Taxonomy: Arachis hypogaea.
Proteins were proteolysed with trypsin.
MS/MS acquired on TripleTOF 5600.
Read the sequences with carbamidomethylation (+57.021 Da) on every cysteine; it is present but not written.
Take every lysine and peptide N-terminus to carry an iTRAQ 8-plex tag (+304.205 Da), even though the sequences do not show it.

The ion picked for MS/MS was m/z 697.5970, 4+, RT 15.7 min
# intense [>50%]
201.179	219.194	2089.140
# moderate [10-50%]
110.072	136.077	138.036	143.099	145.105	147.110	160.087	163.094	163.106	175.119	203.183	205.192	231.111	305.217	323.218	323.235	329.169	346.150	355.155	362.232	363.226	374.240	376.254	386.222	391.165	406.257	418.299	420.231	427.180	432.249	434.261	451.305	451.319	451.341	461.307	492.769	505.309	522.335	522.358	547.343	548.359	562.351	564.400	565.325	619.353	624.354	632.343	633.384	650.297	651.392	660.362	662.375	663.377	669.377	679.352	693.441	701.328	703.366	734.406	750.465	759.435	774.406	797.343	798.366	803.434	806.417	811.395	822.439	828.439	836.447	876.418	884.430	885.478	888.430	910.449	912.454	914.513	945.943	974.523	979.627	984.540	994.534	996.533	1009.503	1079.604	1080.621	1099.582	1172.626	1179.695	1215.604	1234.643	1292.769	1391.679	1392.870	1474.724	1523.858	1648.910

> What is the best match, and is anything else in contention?
EISHNVDYETEEASEVEAK 0.99

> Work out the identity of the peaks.
110.07 -> immonium H, 136.08 -> immonium Y, 386.22 -> b4²⁺, 406.26 -> a1, 434.26 -> b1, 451.32 -> y1, 492.77 -> b6²⁺, 522.36 -> y2, 547.34 -> b2, 633.38 -> y3-H2O, 651.39 -> y3, 750.47 -> y4, 811.40 -> b11²⁺, 885.48 -> b5, 945.94 -> b14-H2O²⁺, 984.54 -> b6, 1099.58 -> b7, 1391.68 -> b9, 1474.72 -> b10-H2O

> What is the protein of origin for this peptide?
TPX2 C-terminal domain-containing protein (Ahy_B03g062680, A0A444ZV39), residues 193 to 211.